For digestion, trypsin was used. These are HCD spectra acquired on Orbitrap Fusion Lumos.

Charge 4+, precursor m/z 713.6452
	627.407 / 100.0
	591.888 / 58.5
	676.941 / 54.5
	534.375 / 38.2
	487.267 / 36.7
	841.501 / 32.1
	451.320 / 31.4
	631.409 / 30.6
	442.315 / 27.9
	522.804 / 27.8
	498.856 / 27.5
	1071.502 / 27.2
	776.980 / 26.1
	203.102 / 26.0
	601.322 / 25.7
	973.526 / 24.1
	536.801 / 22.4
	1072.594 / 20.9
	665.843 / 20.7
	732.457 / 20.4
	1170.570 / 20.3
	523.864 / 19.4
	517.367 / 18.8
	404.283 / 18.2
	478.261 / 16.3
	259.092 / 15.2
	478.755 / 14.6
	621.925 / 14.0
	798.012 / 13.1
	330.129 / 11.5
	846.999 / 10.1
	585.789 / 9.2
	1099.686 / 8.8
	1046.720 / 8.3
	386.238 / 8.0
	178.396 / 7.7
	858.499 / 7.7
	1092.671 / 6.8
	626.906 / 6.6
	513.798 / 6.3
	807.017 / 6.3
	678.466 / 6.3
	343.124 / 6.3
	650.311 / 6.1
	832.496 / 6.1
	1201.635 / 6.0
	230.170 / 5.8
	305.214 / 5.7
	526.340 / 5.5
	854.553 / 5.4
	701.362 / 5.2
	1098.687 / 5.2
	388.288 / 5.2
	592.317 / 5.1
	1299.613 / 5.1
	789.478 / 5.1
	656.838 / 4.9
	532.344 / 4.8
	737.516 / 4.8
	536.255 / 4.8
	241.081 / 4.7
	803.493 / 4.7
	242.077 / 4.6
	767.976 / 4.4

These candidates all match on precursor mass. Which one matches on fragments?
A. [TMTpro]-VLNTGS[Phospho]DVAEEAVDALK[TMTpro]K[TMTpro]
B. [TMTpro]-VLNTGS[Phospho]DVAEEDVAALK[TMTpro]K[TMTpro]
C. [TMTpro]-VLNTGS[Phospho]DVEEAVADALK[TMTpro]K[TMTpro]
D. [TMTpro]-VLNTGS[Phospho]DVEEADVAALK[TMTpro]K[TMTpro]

Best fit: C
For the b and y ions, the match counts are 14 for A, 13 for B, 17 for C and 15 for D.

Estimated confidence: near certain, 98%
Labelled peaks: int. EE-H2O (241.081), int. EE (259.092), intact tag (305.214), int. EEA (330.129), b1 (404.283), y2++ (442.315), y1 (451.320), y3++ (498.856), b2 (517.367), y4++ (534.375), y5++ (591.888), y6++ (627.407), b3 (631.409), y7++ (676.941), b4 (732.457), y9-H2O++ (767.976), y9++ (776.980), b5 (789.478), y10-H2O++ (832.496), y10++ (841.501), b6-H3PO4 (858.499), b7-H3PO4 (973.526), b7 (1071.502), b8-H3PO4 (1072.594), b8 (1170.570), b9-H3PO4 (1201.635), b9 (1299.613)